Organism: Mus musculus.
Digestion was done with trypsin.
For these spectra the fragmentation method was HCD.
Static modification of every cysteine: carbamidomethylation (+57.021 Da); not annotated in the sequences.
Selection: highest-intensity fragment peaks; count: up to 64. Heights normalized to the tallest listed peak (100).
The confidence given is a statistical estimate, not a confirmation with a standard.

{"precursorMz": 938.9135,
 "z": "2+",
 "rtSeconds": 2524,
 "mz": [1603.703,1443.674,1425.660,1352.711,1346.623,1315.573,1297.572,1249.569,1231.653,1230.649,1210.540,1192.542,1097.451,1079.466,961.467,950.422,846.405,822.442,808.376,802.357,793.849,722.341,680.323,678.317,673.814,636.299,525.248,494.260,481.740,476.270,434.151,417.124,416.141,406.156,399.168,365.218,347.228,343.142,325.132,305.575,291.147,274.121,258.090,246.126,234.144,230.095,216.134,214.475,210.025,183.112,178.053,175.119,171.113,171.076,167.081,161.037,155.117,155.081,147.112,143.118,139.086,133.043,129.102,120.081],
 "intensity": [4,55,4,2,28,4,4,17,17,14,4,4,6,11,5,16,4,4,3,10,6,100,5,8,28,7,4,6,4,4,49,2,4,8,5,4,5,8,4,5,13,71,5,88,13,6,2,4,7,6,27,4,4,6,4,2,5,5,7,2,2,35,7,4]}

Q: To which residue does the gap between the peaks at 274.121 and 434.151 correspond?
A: The residue matching the gap of 160.030 is cysteine (C) with carbamidomethylation, residue mass 160.031.

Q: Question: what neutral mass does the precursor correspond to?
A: 1875.812 Da, the result of (m/z minus 1.00728) times 2.

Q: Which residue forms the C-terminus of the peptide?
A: Residue: lysine (K).

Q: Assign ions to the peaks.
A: {"y1-18": 129.102, "a1": 133.043, "int. GL-28": 143.118, "y1": 147.112, "int. PG": 155.081, "int. GL": 171.113, "y2-18": 216.134, "int. CP-28": 230.095, "y2": 234.144, "a2": 246.126, "int. CP": 258.090, "b2": 274.121, "y3": 347.228, "int. PPGL": 365.218, "a3": 406.156, "b3-18": 416.141, "b3": 434.151, "y4": 476.270, "int. PPGLE": 494.260, "y5": 636.299, "y12^2": 673.814, "y13^2": 722.341, "y14-17^2": 793.849, "y14^2": 802.357, "y8": 950.422, "y9": 1079.466, "y10": 1192.542, "y11": 1249.569, "y12": 1346.623, "y13-18": 1425.660, "y13": 1443.674, "y14": 1603.703}

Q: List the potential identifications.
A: CICPPGLEGEQCELSK, 99%

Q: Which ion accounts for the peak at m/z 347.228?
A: The annotation at m/z 347.228 is y3, which stands for the last 3 residues (LSK), charge 1+.

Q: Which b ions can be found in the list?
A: b2 and b3.